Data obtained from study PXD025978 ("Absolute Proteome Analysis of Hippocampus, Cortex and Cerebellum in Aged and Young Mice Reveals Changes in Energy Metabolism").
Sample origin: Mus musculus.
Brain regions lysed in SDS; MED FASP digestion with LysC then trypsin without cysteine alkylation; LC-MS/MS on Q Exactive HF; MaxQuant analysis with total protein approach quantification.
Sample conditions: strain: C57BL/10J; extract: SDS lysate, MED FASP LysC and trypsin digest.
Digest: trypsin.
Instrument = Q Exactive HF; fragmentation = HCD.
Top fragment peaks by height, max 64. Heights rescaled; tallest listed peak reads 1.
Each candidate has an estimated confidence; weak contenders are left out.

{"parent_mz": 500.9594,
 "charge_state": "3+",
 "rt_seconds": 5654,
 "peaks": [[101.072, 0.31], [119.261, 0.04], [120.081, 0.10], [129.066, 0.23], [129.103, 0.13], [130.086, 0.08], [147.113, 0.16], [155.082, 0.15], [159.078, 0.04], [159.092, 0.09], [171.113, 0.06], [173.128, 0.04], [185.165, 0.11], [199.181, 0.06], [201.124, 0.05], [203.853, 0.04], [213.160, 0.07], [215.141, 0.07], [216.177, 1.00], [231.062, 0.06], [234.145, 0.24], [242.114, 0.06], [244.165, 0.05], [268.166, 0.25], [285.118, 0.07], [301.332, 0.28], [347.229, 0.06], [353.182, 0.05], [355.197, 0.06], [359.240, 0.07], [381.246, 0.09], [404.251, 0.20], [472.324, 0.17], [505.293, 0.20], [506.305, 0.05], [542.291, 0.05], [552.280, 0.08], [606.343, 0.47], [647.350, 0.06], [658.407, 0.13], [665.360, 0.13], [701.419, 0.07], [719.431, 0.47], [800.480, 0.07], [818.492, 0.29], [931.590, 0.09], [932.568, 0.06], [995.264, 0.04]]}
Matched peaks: 606.34 y_6; 719.43 y_7; 101.07 a_2; 818.49 y_8; 268.17 internal PGI; 234.15 y_2; 129.07 b_2; 505.29 y_5; 404.25 y_4; 147.11 y_1; 155.08 internal PG; 665.36 b_8-H2O; 129.10 y_1-H2O; 185.17 internal LV-CO; 931.59 y_9; 552.28 b_7-H2O; 130.09 y_1-NH3; 800.48 y_8-H2O; 701.42 y_7-H2O; 285.12 b_4-H2O; 213.16 internal LV; 215.14 internal LT; 242.11 internal SPG; 171.11 internal GI; 355.20 internal SPGI; 347.23 y_3; 201.12 internal LS; 159.08 internal AS; 173.13 internal LS-CO
Interpretation: GASSPGILVLTTGLSK (0.99)
Modified residues: none
Molecular formula: C66H117N17O22
Theoretical neutral mass: 1499.8559 Da
Precursor error: +0.3 ppm
Matched intensity: 63%
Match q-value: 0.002
Protein match: Rho guanine nucleotide exchange factor 7 (Arhgef7, Q9ES28)
Position in protein: 369-384
Species: Mus musculus
Precursor neutral mass: 1499.856 Da
Order not shown by the fragments: G1-A2, S3-I7